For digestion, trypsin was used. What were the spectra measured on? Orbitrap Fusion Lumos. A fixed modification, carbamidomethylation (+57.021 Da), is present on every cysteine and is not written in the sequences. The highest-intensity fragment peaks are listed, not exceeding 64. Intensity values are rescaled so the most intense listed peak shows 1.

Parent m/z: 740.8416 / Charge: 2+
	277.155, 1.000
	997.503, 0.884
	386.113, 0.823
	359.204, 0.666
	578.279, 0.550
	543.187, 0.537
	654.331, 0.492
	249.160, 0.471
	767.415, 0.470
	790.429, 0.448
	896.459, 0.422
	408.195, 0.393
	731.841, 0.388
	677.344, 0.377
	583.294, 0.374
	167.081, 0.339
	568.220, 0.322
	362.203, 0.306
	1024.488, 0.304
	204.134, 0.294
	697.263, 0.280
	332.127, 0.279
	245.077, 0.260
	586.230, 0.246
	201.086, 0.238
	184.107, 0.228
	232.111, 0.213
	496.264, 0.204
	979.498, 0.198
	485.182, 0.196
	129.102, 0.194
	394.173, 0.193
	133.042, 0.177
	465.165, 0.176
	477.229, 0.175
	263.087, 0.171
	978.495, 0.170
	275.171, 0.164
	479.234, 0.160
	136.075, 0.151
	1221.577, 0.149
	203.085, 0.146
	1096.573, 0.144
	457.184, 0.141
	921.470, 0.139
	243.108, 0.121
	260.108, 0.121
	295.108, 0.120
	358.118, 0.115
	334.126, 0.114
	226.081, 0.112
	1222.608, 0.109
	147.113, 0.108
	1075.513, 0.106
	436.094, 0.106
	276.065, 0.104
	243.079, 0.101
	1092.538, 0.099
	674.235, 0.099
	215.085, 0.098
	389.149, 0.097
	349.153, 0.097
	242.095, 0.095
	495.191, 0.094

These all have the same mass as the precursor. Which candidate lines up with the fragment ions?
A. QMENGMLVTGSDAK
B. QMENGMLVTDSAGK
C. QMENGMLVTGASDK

B. Totals of matched b and y ions: 11 for A, 14 for B and 11 for C.

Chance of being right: 99%
Assigned peaks:
y1-H2O: 129.102
y1: 147.113
y2: 204.134
a2: 232.111
b2-H2O: 242.095
b2-NH3: 243.079
b2: 260.108
y3: 275.171
y4: 362.203
b3: 389.149
y5: 477.229
b4-H2O: 485.182
b5-NH3: 543.187
y6: 578.279
y7: 677.344
prec-H2O++: 731.841
y8: 790.429
y9: 921.470
y10: 978.495
y10 iso1: 979.498
y11-NH3: 1075.513
y11: 1092.538
y12: 1221.577